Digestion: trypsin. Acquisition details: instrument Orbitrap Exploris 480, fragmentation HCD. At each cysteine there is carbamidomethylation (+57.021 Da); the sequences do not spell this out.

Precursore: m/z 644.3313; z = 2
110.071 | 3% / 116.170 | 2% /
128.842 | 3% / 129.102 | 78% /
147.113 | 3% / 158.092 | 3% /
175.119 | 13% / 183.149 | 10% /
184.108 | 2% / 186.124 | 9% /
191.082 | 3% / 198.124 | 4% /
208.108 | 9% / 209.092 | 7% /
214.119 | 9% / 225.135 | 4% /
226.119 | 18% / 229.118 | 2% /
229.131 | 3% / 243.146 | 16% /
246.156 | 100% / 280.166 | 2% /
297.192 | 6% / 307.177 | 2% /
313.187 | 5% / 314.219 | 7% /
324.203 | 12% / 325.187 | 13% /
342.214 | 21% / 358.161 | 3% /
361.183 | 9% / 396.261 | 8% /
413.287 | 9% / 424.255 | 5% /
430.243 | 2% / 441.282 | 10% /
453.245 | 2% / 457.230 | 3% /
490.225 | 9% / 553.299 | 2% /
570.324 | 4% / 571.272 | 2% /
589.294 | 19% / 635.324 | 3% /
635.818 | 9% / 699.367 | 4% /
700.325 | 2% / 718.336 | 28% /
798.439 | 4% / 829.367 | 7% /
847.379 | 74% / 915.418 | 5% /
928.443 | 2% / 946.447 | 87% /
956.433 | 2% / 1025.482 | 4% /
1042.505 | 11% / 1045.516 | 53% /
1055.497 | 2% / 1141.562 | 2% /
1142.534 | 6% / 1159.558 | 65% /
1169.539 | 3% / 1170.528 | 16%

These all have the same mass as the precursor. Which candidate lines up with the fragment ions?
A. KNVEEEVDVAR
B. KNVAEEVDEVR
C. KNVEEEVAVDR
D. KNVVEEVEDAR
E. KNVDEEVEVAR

Answer: D
Matched fragment ions of the b and y series: 9 for A, 6 for B, 7 for C, 17 for D and 9 for E.

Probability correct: 99%
Peak annotations:
- 175.119: y1
- 246.156: y2
- 361.183: y3
- 490.225: y4
- 589.294: y5
- 718.336: y6
- 847.379: y7
- 946.447: y8
- 1045.516: y9
- 1159.558: y10
- 243.146: b2
- 342.214: b3
- 441.282: b4
- 570.324: b5
- 699.367: b6
- 798.439: b7
- 1042.505: b9
- 158.092: y1-NH3
- 229.131: y2-NH3
- 700.325: y6-H2O
- 829.367: y7-H2O
- 928.443: y8-H2O
- 1142.534: y10-NH3
- 571.272: y10-H2O++
- 225.135: b2-H2O
- 226.119: b2-NH3
- 324.203: b3-H2O
- 325.187: b3-NH3
- 424.255: b4-NH3
- 553.299: b5-NH3
- 1025.482: b9-NH3
- 314.219: a3
- 413.287: a4
- 635.324: precursor-H2O++
- 635.818: precursor-NH3++
- 186.124: internal-NV-CO
- 214.119: internal-NV
- 229.118: internal-VE
- 313.187: internal-NVV
- 358.161: internal-VEE
- 457.230: internal-VVEE